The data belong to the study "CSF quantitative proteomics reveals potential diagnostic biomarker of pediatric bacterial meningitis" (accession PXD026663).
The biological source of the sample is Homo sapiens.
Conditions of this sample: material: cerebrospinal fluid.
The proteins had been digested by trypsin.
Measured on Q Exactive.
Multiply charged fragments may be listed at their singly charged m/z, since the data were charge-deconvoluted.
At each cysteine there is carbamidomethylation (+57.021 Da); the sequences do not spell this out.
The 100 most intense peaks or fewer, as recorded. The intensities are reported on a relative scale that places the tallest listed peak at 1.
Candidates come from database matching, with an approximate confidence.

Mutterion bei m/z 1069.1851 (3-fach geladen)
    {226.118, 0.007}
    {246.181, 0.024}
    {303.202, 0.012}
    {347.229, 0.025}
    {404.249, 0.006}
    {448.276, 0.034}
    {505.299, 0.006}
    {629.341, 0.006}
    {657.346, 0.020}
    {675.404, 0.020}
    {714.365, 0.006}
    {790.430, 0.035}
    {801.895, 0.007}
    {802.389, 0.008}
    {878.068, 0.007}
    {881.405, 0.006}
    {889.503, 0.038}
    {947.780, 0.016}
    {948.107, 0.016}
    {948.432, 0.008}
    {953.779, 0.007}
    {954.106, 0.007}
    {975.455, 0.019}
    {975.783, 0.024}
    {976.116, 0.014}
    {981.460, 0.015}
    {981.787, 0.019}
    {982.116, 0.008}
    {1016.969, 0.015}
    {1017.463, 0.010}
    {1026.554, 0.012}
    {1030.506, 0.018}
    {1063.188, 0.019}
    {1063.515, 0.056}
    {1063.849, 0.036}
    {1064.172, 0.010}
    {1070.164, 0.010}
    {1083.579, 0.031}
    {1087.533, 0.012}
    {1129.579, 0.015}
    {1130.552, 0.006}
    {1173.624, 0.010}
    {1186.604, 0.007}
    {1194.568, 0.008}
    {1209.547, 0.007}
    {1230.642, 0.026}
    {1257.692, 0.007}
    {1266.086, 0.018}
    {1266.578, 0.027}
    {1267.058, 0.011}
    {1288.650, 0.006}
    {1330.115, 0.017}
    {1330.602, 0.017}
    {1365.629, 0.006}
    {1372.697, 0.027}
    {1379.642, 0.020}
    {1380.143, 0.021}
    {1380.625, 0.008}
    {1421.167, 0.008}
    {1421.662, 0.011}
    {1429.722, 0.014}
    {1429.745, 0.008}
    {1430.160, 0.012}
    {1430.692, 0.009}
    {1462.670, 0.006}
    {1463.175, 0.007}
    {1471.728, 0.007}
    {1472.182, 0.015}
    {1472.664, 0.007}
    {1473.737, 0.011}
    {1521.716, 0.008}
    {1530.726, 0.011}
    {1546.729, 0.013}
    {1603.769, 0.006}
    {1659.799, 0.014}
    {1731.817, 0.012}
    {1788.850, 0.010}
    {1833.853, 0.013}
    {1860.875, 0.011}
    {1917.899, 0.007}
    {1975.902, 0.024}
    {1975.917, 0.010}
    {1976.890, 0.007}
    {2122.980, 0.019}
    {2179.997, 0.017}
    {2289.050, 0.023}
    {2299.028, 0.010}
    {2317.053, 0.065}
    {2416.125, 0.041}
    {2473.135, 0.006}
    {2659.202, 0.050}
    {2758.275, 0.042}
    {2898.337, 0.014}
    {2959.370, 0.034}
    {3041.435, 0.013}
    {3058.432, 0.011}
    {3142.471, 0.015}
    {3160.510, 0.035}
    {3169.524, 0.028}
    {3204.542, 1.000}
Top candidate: none found
Precursor neutral mass: 3204.533 Da